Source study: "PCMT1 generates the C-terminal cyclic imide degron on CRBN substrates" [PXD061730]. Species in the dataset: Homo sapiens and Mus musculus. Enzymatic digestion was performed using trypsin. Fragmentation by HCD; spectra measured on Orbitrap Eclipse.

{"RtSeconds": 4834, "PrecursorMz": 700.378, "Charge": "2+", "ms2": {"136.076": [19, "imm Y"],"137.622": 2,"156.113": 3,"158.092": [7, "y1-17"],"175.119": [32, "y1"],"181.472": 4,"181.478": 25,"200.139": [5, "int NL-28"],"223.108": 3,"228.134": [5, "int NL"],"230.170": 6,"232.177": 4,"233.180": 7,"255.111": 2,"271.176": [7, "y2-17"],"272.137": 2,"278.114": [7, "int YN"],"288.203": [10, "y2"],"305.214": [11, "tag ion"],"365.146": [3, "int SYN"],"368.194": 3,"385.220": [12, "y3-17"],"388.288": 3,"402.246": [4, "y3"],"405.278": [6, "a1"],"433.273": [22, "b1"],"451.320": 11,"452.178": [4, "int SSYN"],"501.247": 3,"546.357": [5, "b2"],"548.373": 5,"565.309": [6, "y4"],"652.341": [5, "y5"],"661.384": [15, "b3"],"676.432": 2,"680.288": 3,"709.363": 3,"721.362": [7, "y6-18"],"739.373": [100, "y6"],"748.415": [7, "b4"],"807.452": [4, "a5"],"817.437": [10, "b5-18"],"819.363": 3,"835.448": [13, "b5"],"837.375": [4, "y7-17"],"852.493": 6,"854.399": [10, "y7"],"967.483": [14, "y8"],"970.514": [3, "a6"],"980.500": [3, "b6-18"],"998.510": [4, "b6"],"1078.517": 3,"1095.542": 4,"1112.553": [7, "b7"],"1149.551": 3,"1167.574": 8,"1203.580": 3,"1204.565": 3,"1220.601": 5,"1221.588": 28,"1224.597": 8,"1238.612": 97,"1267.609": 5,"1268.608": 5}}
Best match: (+304.21)-QLDSSYNLR, near certain, 99%
Monoisotopic mass: 1398.7428 Da
Share of listed intensity explained: 58%
Backbone bonds with an ion: 8 of 8
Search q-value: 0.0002
Source protein: Protocadherin Fat 2 (Fat2, Q5F226)
Stretches of unproven order: none